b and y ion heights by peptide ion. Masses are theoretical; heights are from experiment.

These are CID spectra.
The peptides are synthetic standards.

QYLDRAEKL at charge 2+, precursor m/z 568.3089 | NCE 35
260.197	56	y2
292.129	20	b2
308.692	20	y5 2+
366.206	10	y6 2+
374.193	1	b6 2+
389.239	11	y3
405.213	20	b3
422.748	9	y7 2+
438.714	2	b7 2+
460.277	14	y4
502.762	95	b8 2+
520.240	31	b4
616.378	92	y5
676.341	6	b5
731.405	49	y6
747.378	14	b6
844.489	100	y7
876.421	73	b7
1004.516	4	b8
1007.552	8	y8

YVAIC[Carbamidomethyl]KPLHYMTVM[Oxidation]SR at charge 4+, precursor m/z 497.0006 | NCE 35
175.119	1	y1
205.097	1	y3 2+
254.631	1	y4 2+
262.151	1	y2
263.139	6	b2
305.155	1	y5 2+
334.176	1	b3
347.493	1	y8 3+
361.532	1	b9 3+
368.197	1	b6 2+
370.675	1	y6 2+
385.188	1	y9 3+
409.186	3	y3
415.886	2	b10 3+
417.539	1	y10 3+
447.260	1	b4
452.207	2	y7 2+
459.567	2	b11 3+
508.255	1	y4
513.581	2	y12 3+
520.736	1	y8 2+
526.272	1	b13 3+
541.794	1	b9 2+
551.275	3	y13 3+
575.284	100	b14 3+
577.278	1	y9 2+
604.294	1	b15 3+
607.977	14	y15 3+
609.302	4	y5
625.805	3	y10 2+
688.846	1	b11 2+
689.852	1	y11 2+
735.386	1	b6
739.370	2	b12 2+
740.343	2	y6
769.867	2	y12 2+
788.904	1	b13 2+
832.439	1	b7
862.422	1	b14 2+
903.406	1	y7
911.462	1	y15 2+
945.523	1	b8
1040.465	1	y8
1250.602	1	y10

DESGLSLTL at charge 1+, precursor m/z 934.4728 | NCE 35
332.109	1	b3
346.234	2	y3
389.130	2	b4
433.266	4	y4
502.214	8	b5
546.350	3	y5
589.246	10	b6
603.371	7	y6
690.403	18	y7
702.330	57	b7
803.378	100	b8
819.446	6	y8

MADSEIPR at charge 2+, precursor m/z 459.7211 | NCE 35
175.119	19	y1
203.085	26	b2
257.653	1	y4 2+
272.172	32	y2
301.169	2	y5 2+
318.112	15	b3
358.682	1	y6 2+
385.256	24	y3
394.201	1	y7 2+
405.144	8	b4
514.298	16	y4
534.186	11	b5
601.330	25	y5
647.271	15	b6
716.357	100	y6
744.323	1	b7
787.394	32	y7

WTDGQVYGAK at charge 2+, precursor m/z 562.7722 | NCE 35
218.150	2	y2
269.155	1	y5 2+
275.171	19	y3
288.134	18	b2
333.184	1	y6 2+
403.161	4	b3
419.209	1	y8 2+
438.235	36	y4
460.183	4	b4
469.733	1	y9 2+
537.303	19	y5
588.241	2	b5
665.362	5	y6
687.310	4	b6
722.383	20	y7
837.410	100	y8
850.373	3	b7
907.394	1	b8
938.458	21	y9
978.432	4	b9

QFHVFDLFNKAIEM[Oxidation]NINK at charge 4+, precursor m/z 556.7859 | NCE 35
207.100	1	b3 2+
261.156	4	y2
276.134	1	b2
318.163	1	y5 2+
330.169	5	b5 2+
359.530	1	y9 3+
374.240	3	y3
387.682	6	b6 2+
413.193	4	b3
426.221	4	b10 3+
439.226	3	y7 2+
444.224	14	b7 2+
446.568	16	y11 3+
449.900	2	b11 3+
474.745	5	y8 2+
484.262	10	y12 3+
487.594	3	b12 3+
488.283	8	y4
512.262	9	b4
517.758	8	b8 2+
522.605	5	y13 3+
530.609	6	b13 3+
538.792	21	y9 2+
571.627	4	y14 3+
579.620	2	b14 3+
595.814	45	y10 2+
617.635	1	b15 3+
635.318	9	y5
638.827	4	b10 2+
650.336	5	y16 3+
659.330	3	b5
669.348	100	y11 2+
674.346	7	b11 2+
693.344	2	b17 3+
699.359	8	y17 3+
725.890	14	y12 2+
730.888	9	b12 2+
764.361	8	y6
774.357	10	b6
783.403	58	y13 2+
795.409	4	b13 2+
856.937	13	y14 2+
868.927	1	b14 2+
877.445	3	y7
887.441	8	b7
906.472	1	y15 2+
925.948	3	b15 2+
948.482	2	y8
975.001	1	y16 2+
982.490	1	b16 2+
1034.509	1	b8
1048.535	1	y17 2+
1076.577	1	y9
1148.552	1	b9

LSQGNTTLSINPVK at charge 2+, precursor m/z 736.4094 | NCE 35
246.181	1	y2
329.182	3	b3
343.234	35	y3
386.203	5	b4
436.266	1	y8 2+
457.277	60	y4
500.246	9	b5
543.811	1	y10 2+
570.361	23	y5
572.322	1	y11 2+
601.294	8	b6
636.351	90	y12 2+
657.393	100	y6
679.867	28	y13 2+
702.342	7	b7
770.477	45	y7
815.426	15	b8
871.525	52	y8
902.458	5	b9
972.572	41	y9
1015.542	16	b10
1086.615	21	y10
1129.585	25	b11
1143.637	58	y11
1226.638	1	b12
1271.695	6	y12
1325.706	11	b13
1358.727	1	y13

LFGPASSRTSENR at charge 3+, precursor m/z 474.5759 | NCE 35
145.085	1	y2 2+
175.119	1	y1
261.160	8	b2
289.162	1	y2
303.646	1	y5 2+
318.181	2	b3
381.696	3	y6 2+
408.722	1	b8 2+
418.204	1	y3
425.212	1	y7 2+
459.246	1	b9 2+
468.728	6	y8 2+
486.271	1	b5
504.247	1	y9 2+
505.237	1	y4
552.773	7	y10 2+
567.283	1	b11 2+
573.303	1	b6
581.284	100	y11 2+
606.284	1	y5
624.304	1	b12 2+
654.818	7	y12 2+
660.335	2	b7
762.385	1	y6
816.436	1	b8
849.417	1	y7
936.449	1	y8

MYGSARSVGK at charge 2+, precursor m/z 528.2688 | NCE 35
204.134	14	y2
295.111	16	b2
303.203	3	y3
309.190	2	y6 2+
333.655	1	b6 2+
352.133	7	b3
381.217	41	y8 2+
390.235	7	y4
426.705	2	b8 2+
439.165	3	b4
455.216	9	b9 2+
462.749	58	y9 2+
510.202	36	b5
546.336	4	y5
617.373	13	y6
666.303	7	b6
704.405	11	y7
753.335	4	b7
761.426	100	y8
852.403	26	b8
909.425	18	b9
924.490	15	y9

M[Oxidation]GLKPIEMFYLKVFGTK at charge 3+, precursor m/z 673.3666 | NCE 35
205.064	4	b2
248.160	4	y2
272.152	4	b5 2+
276.163	3	y5 2+
305.182	13	y3
318.148	21	b3
340.211	11	y6 2+
393.215	4	b7 2+
396.753	8	y7 2+
446.243	7	b4
452.250	31	y4
458.735	10	b8 2+
478.284	23	y8 2+
532.269	27	b9 2+
543.296	14	b5
551.319	79	y5
551.818	79	y9 2+
613.801	23	b10 2+
617.339	91	y10 2+
656.380	67	b6
679.414	45	y6
681.860	10	y11 2+
734.391	7	b12 2+
738.402	8	y12 2+
783.925	12	b13 2+
785.423	66	b7
786.928	100	y13 2+
792.498	75	y7
850.976	73	y14 2+
857.459	19	b14 2+
885.970	15	b15 2+
907.518	10	y15 2+
916.463	63	b8
936.029	22	y16 2+
936.494	32	b16 2+
955.561	73	y8
1063.531	37	b9
1102.630	22	y9
1226.595	12	b10
1233.670	6	y10
1339.679	14	b11
1362.713	2	y11
1467.774	1	b12
1572.849	1	y13